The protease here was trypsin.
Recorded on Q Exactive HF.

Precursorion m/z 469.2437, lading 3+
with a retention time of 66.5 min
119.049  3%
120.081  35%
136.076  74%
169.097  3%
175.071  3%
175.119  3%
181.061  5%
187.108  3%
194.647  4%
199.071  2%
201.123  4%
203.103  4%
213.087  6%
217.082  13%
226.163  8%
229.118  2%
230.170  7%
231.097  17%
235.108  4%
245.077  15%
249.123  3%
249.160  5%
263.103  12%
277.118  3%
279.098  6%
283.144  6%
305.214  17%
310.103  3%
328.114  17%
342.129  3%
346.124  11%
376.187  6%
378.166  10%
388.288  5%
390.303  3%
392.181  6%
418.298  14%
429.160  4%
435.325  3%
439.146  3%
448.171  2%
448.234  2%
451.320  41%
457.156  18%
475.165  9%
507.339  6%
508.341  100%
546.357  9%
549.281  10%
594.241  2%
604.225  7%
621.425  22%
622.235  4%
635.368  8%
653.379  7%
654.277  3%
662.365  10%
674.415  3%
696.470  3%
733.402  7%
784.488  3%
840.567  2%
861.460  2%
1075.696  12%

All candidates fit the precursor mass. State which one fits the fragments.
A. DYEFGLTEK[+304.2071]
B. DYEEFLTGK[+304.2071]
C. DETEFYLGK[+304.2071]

C (DETEFYLGK[+304.2071]).

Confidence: 99%
Fragment annotation: {"immonium F": 120.08, "immonium Y": 136.08, "ET-CO internal": 203.10, "ET-H2O internal": 213.09, "a2": 217.08, "y1++": 226.16, "ET internal": 231.10, "b2": 245.08, "EF-CO internal": 249.12, "EF internal": 277.12, "whole tag": 305.21, "b3-H2O": 328.11, "b3": 346.12, "TEF internal": 378.17, "y1": 451.32, "b4-H2O": 457.16, "b4": 475.17, "y2": 508.34, "a5": 594.24, "b5-H2O": 604.23, "y3": 621.43, "b5": 622.24, "y4": 784.49}